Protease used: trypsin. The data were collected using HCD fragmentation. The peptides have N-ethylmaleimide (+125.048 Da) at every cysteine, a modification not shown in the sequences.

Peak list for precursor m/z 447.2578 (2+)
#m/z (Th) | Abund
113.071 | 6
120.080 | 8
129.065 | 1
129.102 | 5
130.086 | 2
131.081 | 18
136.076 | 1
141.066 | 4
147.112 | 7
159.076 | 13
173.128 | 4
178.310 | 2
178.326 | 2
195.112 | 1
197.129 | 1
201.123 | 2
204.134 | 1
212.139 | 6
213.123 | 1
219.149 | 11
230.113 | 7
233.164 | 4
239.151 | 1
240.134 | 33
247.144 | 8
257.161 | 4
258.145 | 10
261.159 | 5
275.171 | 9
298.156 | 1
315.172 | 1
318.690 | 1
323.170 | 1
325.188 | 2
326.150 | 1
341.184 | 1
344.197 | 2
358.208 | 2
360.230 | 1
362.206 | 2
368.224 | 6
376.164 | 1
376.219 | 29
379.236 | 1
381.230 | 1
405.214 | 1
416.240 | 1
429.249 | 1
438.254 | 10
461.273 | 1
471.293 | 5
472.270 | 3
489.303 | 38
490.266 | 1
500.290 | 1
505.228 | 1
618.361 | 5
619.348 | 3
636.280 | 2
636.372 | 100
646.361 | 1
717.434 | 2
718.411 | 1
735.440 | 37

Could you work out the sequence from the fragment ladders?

The precursor m/z of 447.2578 at charge 2+ translates to a neutral mass of 892.501 Da.

y series, C-terminal residue first, counted from water plus a proton (19.018):
y1 147.112: +128.094 = K
y2 275.171: +128.059 = Q
y3 376.219: +101.048 = T
y4 489.303: +113.084 = L/I
y5 636.372: +147.069 = F
y6 735.440: +99.068 = V
From the last y ion to the whole peptide (MH+): 158.07 = a gap (could be A + S, or G + T, in either order)

b ladder (N-terminus first), start = proton (1.007):
b2 159.076: +158.069 = a gap (could be A + S, or G + T, in either order)
b3 258.145: +99.069 = V
b4 405.214: +147.069 = F
b6 619.348: +214.134 = a gap (could be L/I + T, in either order)
The last b ion falls 256.15 short of MH+ minus water, which corresponds to a gap (could be K + Q, in either order)

Result: {158.069}VFLTQK, incomplete where a mass is shown. L stands for leucine or isoleucine, which have the same mass.

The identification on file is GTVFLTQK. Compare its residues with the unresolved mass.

158.069 = GT (calculated 158.069)
Peptide mass: 892.502 Da (calculated).

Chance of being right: 99%
Fragment assignments: 120.080 [Imm-F]; 129.102 [y1-H2O]; 130.086 [y1-NH3]; 131.081 [a2]; 141.066 [b2-H2O]; 147.112 [y1]; 159.076 [b2]; 173.128 [int(TV-CO)]; 201.123 [int(TV)]; 219.149 [int(VF-CO)]; 230.113 [int(TQ)]; 233.164 [int(FL-CO)]; 240.134 [b3-H2O]; 247.144 [int(VF)]; 257.161 [y2-H2O]; 258.145 [b3]; 261.159 [int(FL)]; 275.171 [y2]; 318.690 [y5 2+]; 344.197 [int(FLT-H2O)]; 358.208 [y3-H2O]; 360.230 [int(VFL)]; 362.206 [int(FLT)]; 368.224 [y6 2+]; 376.219 [y3]; 405.214 [b4]; 438.254 [p-H2O 2+]; 461.273 [int(TVFL)]; 471.293 [y4-H2O]; 489.303 [y4]; 490.266 [int(FLTQ)]; 500.290 [b5-H2O]; 618.361 [y5-H2O]; 619.348 [b6]; 636.372 [y5]; 717.434 [y6-H2O]; 718.411 [y6-NH3]; 735.440 [y6]